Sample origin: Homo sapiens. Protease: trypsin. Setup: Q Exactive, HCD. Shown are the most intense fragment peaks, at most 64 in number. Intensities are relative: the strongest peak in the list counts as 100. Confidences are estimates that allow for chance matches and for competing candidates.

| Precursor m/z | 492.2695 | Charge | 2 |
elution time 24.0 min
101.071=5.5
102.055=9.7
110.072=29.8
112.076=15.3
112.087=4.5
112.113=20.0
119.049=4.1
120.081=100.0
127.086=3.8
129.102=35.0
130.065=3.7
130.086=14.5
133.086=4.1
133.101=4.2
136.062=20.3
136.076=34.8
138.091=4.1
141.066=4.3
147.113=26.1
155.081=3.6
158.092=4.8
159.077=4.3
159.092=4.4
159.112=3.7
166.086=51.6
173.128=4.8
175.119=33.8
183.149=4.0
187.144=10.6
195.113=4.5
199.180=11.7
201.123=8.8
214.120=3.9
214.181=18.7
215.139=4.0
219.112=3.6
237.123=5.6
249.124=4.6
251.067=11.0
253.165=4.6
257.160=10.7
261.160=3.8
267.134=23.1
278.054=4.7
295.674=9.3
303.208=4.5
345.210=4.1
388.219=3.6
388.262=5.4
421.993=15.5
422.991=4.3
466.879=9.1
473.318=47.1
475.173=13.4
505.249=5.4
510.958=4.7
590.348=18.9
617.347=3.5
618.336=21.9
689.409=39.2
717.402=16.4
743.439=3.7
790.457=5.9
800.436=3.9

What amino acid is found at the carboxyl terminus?
Phenylalanine, i.e. F.

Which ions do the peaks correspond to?
166.086 -> y1 +F, 267.134 -> y2 +T, 505.249 -> b5, 618.336 -> b6 +I, 717.402 -> b7 +V, 249.124 -> y2-H2O, 800.436 -> b8-H2O, 101.071 -> a2, 689.409 -> a7, 112.087 -> immonium R-NH3, 120.081 -> immonium F, 136.076 -> immonium Y

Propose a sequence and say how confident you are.
* AGYRGIVTF [secure, 98%]

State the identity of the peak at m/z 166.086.
It is y1 at m/z 166.086: the last residue (F), charge 1+.